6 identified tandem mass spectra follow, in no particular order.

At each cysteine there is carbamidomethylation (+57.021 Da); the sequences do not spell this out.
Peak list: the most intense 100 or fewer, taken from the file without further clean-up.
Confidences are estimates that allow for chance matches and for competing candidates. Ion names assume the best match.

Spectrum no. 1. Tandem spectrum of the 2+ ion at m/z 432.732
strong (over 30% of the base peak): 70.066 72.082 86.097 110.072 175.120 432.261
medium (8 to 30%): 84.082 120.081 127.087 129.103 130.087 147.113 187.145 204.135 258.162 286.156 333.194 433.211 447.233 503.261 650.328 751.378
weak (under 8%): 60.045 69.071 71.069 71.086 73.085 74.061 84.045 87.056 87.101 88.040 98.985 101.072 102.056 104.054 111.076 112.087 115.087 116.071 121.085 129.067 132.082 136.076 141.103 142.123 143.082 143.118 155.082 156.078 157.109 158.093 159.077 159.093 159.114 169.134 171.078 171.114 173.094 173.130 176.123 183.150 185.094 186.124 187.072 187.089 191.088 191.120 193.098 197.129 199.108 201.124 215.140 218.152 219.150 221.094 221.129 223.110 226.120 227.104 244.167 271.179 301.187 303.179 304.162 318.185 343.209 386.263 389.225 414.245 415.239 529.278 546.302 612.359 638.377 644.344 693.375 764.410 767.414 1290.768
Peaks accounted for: 175.12 y_1, 303.18 y_2, 503.26 y_4, 650.33 y_5, 751.38 y_6, 215.14 b_2, 157.11 y_1-H2O, 158.09 y_1-NH3, 197.13 b_2-H2O, 415.24 b_4-H2O, 187.15 a_2, 74.06 imm. T, 84.05 imm. E-H2O, 86.10 imm. L/I, 101.07 imm. Q, 102.06 imm. E, 112.09 imm. R-NH3, 120.08 imm. F, 87.10 imm. L/I 13C, 121.09 imm. F 13C, 176.12 y_1 13C
First choice: ITFAEQR [good, 95%]
Observed mass: 863.449 Da

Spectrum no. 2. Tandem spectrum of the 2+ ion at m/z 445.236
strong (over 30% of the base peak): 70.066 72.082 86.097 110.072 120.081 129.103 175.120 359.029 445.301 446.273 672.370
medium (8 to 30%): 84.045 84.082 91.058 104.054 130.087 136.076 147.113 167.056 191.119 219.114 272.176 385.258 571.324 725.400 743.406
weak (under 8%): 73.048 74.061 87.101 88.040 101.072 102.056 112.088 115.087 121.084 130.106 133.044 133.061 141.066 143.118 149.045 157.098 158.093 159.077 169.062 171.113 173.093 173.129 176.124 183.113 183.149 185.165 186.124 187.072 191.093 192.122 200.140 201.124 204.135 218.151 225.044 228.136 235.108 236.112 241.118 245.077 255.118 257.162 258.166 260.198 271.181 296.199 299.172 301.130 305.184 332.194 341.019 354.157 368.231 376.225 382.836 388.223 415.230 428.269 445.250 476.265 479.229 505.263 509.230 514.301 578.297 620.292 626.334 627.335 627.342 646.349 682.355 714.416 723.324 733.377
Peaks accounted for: 147.11 y_1, 204.14 y_2, 305.18 y_3, 376.23 y_4, 505.26 y_5, 620.29 y_6, 733.38 y_7, 157.10 b_2, 130.09 y_1-NH3, 186.12 y_2-H2O, 129.10 a_2, 72.08 imm. V, 74.06 imm. T, 84.05 imm. E-H2O, 84.08 imm. K-NH3, 86.10 imm. L/I, 88.04 imm. D, 102.06 imm. E, 87.10 imm. L/I 13C, 130.11 a_2 13C
First choice: GVLDEATGK [firm, 99%]
Observed mass: 888.457 Da

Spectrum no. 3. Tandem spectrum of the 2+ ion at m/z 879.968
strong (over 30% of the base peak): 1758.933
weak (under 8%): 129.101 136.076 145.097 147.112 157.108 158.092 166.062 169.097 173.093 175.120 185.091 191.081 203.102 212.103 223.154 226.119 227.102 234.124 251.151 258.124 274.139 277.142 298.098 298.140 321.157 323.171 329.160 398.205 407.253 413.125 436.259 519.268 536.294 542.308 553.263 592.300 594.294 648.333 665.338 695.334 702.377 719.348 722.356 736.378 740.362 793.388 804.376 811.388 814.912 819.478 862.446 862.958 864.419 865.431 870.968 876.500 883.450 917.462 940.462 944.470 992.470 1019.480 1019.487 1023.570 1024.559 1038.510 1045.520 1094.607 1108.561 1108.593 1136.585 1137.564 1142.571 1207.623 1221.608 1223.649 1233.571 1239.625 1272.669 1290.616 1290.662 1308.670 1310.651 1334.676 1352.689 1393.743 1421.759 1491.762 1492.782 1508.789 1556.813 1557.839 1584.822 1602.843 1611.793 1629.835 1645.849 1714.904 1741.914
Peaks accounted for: 175.12 y_1, 819.48 y_7, 876.50 y_8, 1023.57 y_9, 1094.61 y_10, 1223.65 y_11, 1352.69 y_12, 1508.79 y_13, 1645.85 y_14, 251.15 b_2, 407.25 b_3, 536.29 b_4, 665.34 b_5, 736.38 b_6, 883.45 b_7, 940.46 b_8, 519.27 b_9^2, 1136.59 b_10, 1207.62 b_11, 1308.67 b_12, 1421.76 b_13, 1584.82 b_14, 157.11 y_1-H2O, 158.09 y_1-NH3, 321.16 y_2-NH3, 1334.68 y_12-H2O, 1491.76 y_13-NH3, 814.91 y_14-NH3^2, 719.35 b_6-NH3, 865.43 b_7-H2O, 1290.66 b_12-H2O, 702.38 b_13-H2O^2, 223.15 a_2, 1108.59 a_10, 870.97 precursor-H2O^2, 1758.93 precursor, 136.08 imm. Y
First choice: IHREEAFGPVATLYR [good, 90%]
Observed mass: 1757.921 Da

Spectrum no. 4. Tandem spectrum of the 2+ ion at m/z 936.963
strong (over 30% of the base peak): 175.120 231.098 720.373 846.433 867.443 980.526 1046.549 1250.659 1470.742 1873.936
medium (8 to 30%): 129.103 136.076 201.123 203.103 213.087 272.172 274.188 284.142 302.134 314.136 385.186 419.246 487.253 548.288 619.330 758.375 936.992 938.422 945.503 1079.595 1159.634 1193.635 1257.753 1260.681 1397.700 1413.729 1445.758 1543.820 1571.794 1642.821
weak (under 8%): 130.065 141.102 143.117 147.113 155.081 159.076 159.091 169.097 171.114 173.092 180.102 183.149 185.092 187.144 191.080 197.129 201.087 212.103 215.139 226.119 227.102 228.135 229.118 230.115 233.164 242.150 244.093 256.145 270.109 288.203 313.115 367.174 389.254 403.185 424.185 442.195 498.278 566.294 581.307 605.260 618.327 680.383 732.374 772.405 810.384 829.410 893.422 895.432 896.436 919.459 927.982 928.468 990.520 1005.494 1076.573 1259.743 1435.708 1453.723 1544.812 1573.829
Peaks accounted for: 175.12 y_1, 288.20 y_2, 419.25 y_3, 548.29 y_4, 619.33 y_5, 720.37 y_6, 867.44 y_7, 980.53 y_8, 1079.60 y_9, 1193.64 y_10, 1250.66 y_11, 1413.73 y_12, 1470.74 y_13, 1571.79 y_14, 1642.82 y_15, 231.10 b_2, 302.13 b_3, 403.19 b_4, 1453.72 y_13-NH3, 213.09 b_2-H2O, 442.20 b_5-H2O, 605.26 b_6-H2O, 203.10 a_2, 155.08 internal-AT-H2O, 159.08 internal-TG, 173.09 internal-AT, 201.09 internal-EA, 212.10 internal-ATG-H2O, 230.12 internal-ATG, 136.08 imm. Y
First choice: TEATGYGNVLFTAEMLR [firm, 99%]
Observed mass: 1871.911 Da

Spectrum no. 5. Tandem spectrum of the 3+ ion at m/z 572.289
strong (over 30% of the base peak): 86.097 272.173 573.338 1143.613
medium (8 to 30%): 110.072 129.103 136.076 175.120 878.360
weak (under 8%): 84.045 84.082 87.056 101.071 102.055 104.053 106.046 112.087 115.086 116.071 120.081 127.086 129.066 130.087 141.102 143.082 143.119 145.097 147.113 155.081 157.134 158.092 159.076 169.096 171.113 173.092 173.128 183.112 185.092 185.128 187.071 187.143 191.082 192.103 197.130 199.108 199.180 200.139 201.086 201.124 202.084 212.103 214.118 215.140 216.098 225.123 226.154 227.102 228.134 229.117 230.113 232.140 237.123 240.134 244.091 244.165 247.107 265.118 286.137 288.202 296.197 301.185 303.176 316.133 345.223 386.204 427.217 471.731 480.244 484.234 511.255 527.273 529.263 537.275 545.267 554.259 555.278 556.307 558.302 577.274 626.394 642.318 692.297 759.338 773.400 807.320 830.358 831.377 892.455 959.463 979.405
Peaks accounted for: 175.12 y_1, 272.17 y_2, 545.27 y_5, 759.34 b_8, 529.26 b_11^2, 158.09 y_1-NH3, 212.10 internal-GAT-H2O, 214.12 internal-AAA, 230.11 internal-GAT, 386.20 internal-NLTG, 86.10 imm. L/I, 87.06 imm. N, 110.07 imm. H, 112.09 imm. R-NH3, 136.08 imm. Y
First choice: SYHGATAAAINLTGDPR [good, 90%]
Observed mass: 1713.845 Da

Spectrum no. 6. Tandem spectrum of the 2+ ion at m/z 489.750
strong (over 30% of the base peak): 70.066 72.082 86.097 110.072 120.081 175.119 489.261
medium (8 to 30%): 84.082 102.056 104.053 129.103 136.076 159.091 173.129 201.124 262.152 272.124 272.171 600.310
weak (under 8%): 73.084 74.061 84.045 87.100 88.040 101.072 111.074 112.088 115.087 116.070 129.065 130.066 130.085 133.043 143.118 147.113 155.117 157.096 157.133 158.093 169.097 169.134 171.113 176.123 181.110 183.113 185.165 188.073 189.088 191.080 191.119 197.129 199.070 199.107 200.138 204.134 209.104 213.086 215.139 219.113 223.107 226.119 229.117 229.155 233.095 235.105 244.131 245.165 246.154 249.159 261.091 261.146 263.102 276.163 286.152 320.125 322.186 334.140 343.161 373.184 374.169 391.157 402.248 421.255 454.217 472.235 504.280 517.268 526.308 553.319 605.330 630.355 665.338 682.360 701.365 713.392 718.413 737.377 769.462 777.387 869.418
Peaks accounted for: 175.12 y_1, 504.28 y_4, 605.33 y_5, 718.41 y_6, 261.09 b_2, 158.09 y_1-NH3, 244.13 y_4-NH3^2, 233.10 a_2, 72.08 imm. V, 74.06 imm. T, 84.05 imm. E-H2O, 86.10 imm. L/I, 102.06 imm. E, 104.05 imm. M, 112.09 imm. R-NH3, 73.08 imm. V 13C, 87.10 imm. L/I 13C, 176.12 y_1 13C
First choice: MELTVETR [firm, 98%]
Observed mass: 977.485 Da

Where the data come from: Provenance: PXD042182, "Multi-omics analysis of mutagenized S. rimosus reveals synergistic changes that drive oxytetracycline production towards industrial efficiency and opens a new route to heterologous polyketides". The material is from Streptomyces rimosus subsp. rimosus. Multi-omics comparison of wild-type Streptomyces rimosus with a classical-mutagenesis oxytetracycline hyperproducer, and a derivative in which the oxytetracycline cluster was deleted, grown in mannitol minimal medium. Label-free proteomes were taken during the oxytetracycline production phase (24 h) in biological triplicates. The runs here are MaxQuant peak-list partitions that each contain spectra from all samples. Enzyme used for proteolysis: trypsin. Data acquired on Q Exactive HF. Charge deconvolution was applied to those fragments whose charge was readable.